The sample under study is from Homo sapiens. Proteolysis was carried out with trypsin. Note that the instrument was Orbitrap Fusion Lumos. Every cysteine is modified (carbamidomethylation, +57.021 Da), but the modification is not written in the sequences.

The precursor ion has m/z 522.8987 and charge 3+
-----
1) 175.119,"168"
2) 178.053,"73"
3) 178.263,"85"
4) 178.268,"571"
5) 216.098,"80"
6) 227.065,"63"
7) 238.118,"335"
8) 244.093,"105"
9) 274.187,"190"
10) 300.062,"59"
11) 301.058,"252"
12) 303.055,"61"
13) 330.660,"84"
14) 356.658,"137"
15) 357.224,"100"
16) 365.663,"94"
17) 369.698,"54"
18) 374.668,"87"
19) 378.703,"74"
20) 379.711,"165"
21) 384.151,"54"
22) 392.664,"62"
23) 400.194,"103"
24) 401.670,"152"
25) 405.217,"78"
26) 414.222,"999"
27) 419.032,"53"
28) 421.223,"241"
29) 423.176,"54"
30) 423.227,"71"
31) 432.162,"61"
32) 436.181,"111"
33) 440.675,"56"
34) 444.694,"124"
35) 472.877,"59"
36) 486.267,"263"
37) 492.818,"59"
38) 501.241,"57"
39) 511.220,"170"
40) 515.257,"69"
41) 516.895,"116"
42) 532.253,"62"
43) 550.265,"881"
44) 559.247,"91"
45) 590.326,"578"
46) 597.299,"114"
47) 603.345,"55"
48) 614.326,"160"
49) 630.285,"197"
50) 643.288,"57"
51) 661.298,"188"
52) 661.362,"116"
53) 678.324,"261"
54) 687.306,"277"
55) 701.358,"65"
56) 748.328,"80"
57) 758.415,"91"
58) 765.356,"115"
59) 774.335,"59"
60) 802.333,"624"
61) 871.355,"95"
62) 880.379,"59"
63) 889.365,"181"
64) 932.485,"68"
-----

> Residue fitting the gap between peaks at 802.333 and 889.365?
The interval measures 87.032 and matches serine (S), residue mass 87.032.

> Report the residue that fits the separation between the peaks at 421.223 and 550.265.
The spacing comes out at 129.042. That corresponds to glutamate (E), residue mass 129.043.

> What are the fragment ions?
175.119 is y1; 216.098 is a2; 227.065 is b2-NH3; 244.093 is b2; 274.187 is y2; 330.660 is y5-H2O^2; 357.224 is y3-CH4SO; 374.668 is y6-NH3^2; 392.664 is b7-H2O^2; 400.194 is b3; 401.670 is b7^2; 421.223 is y3; 436.181 is b8-H2O^2; 486.267 is y4-CH4SO; 501.241 is b4; 515.257 is int(QRTE); 516.895 is parent-H2O^3; 532.253 is y4-H2O; 550.265 is y4; 614.326 is y5-CH4SO; 630.285 is b5; 661.298 is y5-NH3; 678.324 is y5; 687.306 is b6; 701.358 is y6-CH4SO; 748.328 is y6-NH3; 765.356 is y6; 774.335 is a7; 802.333 is b7; 871.355 is b8-H2O; 880.379 is y7; 889.365 is b8

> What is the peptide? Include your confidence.
DQRTEGDSQEM[Oxidation]VR (prob. 99%)

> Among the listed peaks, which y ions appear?
y1, y2, y3, y4, y5, y6 and y7.

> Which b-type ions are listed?
b2, b3, b4, b5, b6, b7 and b8.

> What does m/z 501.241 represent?
The ion at m/z 501.241 is b4, corresponding to the first 4 residues (DQRT), charge 1+.